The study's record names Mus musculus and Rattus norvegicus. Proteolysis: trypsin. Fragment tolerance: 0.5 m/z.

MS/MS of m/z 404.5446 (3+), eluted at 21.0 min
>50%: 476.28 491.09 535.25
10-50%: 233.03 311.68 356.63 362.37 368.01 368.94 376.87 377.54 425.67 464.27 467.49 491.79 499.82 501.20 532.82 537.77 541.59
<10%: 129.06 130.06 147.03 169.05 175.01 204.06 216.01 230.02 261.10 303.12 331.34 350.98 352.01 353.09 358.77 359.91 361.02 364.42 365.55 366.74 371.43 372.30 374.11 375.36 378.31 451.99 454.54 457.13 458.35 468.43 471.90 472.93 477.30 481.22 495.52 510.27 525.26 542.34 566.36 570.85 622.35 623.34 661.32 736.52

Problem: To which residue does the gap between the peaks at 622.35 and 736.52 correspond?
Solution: Here the gap is 114.17, a match for asparagine (N) with its residue mass of 114.04.

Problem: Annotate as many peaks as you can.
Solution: y1+ +K (147.03); y4+ +HLQ (525.26); y5+ +P (622.35); y5++ (311.68); y6+ +N (736.52); y7++ +N (425.67); y9++ +IT (532.82); b2+ +M[+15.9949]I (261.10); b3+ +T (362.37); y8-H2O++ (467.49); a2+ (233.03); b4+ or y8++ (476.28)

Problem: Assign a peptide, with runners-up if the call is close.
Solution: M[+15.9949]ITNNPHLQK
Probability: 0.99

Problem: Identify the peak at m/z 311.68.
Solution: mz=311.68; ion=y5++; description=the last 5 residues (PHLQK), charge 2+

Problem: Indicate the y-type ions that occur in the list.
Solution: y1, y4, y5, y6, y7 and y9.

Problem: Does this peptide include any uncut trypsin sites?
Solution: Missed sites: 0.